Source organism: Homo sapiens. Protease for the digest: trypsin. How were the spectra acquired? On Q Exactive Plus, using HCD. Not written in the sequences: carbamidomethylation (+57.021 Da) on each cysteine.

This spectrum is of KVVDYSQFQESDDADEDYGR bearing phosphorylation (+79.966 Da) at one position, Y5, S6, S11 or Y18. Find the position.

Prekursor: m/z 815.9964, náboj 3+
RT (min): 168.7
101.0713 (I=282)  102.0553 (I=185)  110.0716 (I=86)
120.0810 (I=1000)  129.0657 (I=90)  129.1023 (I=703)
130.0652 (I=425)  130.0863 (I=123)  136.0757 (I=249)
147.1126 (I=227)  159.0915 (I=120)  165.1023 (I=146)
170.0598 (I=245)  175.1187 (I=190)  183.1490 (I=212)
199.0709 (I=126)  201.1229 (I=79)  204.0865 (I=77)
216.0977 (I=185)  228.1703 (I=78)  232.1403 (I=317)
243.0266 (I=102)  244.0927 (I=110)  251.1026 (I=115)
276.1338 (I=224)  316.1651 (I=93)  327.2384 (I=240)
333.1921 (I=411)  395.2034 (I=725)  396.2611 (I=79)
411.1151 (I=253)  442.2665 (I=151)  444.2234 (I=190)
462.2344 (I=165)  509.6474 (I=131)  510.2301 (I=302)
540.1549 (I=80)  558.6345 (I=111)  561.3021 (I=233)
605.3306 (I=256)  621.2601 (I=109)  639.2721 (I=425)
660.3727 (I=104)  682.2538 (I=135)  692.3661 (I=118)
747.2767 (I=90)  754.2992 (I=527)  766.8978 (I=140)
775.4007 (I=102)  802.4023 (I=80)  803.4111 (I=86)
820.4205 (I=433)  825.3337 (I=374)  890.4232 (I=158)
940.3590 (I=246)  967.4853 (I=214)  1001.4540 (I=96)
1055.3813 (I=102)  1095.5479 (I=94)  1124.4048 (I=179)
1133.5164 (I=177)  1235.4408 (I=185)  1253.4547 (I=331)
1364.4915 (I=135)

Placement on S11 fits b6 at 692.3661, b7 at 820.4205 and b8 at 967.4853; placement on S6 does not. ion(s): b5 at 605.3306, b7 at 820.4205 and b8 at 967.4853 | fits: S11 | does not fit: Y5. ion(s): y3 at 395.2034, y5 at 639.2721 and y6 at 754.2992 | fits: S11 | does not fit: Y18. The modification resides on S11; written in full, KVVDYSQFQES[Phospho]DDADEDYGR.

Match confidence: 99%
Identified fragments:
Imm-Q: 101.0713
Imm-E: 102.0553
Imm-F: 120.0810
Imm-Y: 136.0757
y1: 175.1187
internal SQ: 216.0977
b2: 228.1703
y2: 232.1403
internal YS: 251.1026
internal QF: 276.1338
b3: 327.2384
y3: 395.2034
b4: 442.2665
y4: 510.2301
b5: 605.3306
y5-18: 621.2601
y5: 639.2721
b6: 692.3661
y6: 754.2992
b7-18: 802.4023
b7: 820.4205
y7: 825.3337
y8: 940.3590
b8: 967.4853
y9: 1055.3813
b9: 1095.5479
y10-98: 1124.4048
y11-98: 1253.4547